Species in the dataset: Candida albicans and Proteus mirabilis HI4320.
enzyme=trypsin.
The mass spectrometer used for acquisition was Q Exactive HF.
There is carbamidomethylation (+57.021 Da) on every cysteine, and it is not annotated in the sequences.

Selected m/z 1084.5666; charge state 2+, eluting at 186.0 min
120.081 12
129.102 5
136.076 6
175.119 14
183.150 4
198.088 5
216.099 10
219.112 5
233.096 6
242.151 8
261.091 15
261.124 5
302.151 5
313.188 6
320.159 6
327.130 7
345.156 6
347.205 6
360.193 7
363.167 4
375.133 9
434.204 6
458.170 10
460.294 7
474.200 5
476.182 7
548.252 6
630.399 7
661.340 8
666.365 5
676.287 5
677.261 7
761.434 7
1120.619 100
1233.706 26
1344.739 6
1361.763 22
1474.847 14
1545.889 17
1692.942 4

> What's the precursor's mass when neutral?
Neutral mass = 2 × (m/z − 1.00728) = 2167.119 Da.

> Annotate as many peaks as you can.
y1 175.119, y3 347.205, y4 460.294, y6 630.399, y7 761.434, y10 1120.619, y11 1233.706, y12 1361.763, y13 1474.847, y14 1545.889, y15 1692.942, b2 261.091, b3 375.133, b4 476.182, y12-NH3 1344.739, b4-H2O 458.170, b6-NH3 677.261, a2 233.096, internal NT-H2O 198.088, internal NT 216.099, internal FA 219.112, internal LQ 242.151, internal PY 261.124, internal MGI 302.151, internal ALQ 313.188, internal TFA 320.159, internal NTF-H2O 345.156, internal PYV 360.193, internal NTF 363.167, internal NTFA 434.204, internal PYVMG 548.252, internal PYVMGI 661.340, Imm-F 120.081, Imm-Y 136.076

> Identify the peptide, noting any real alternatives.
MENTFALQIPYVMGIIATR
Chance of being right: 99%